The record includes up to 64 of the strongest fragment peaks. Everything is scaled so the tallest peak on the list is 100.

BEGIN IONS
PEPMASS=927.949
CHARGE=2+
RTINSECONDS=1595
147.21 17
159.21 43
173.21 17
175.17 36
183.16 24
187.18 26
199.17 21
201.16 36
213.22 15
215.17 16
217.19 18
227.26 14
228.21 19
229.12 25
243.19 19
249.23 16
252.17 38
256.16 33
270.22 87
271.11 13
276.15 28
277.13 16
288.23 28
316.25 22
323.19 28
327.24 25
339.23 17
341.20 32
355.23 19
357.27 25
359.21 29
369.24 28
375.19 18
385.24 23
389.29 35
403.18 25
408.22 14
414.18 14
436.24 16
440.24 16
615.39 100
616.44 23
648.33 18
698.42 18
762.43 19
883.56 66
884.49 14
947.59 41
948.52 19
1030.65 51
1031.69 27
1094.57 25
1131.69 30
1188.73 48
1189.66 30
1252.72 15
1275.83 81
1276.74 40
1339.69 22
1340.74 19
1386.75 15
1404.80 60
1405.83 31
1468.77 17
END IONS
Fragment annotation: 175.17 [y1 +R], 276.15 [y2 +T], 389.29 [y3 +L], 615.39 [y5 +PE], 762.43 [y6 +M(+15.99)], 947.59 [y8 +GQ], 1094.57 [y9 +F], 1252.72 [y11 +GT], 1339.69 [y12 +S], 1468.77 [y13 +E], 201.16 [b2 +IS], 288.23 [b3 +S], 183.16 [b2-H2O], 270.22 [b3-H2O], 369.24 [b4-H2O], 173.21 [a2], 359.21 [a4], 616.44 [y5 iso1], 948.52 [y8 iso1], 1340.74 [y12 iso1]
Best candidate: ISSVESGTFGQM(+15.99)PELTR 0.99
Modified residues: oxidation on M12; Explained intensity: 36%; Bonds covered: 12 of 16; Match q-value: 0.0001; Source protein: Insulin-like growth factor-binding protein complex acid labile subunit (LOC100577163, A0A7M7M5Q4); Residues: 230-246; Protein's organism: Apis mellifera

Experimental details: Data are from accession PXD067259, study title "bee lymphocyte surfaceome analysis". Taxonomy: Apis mellifera. enzyme=trypsin. The peptide ions were fragmented by HCD; the mass spectrometer was Orbitrap Exploris 240. Expect fragment mass errors of up to 0.5 m/z.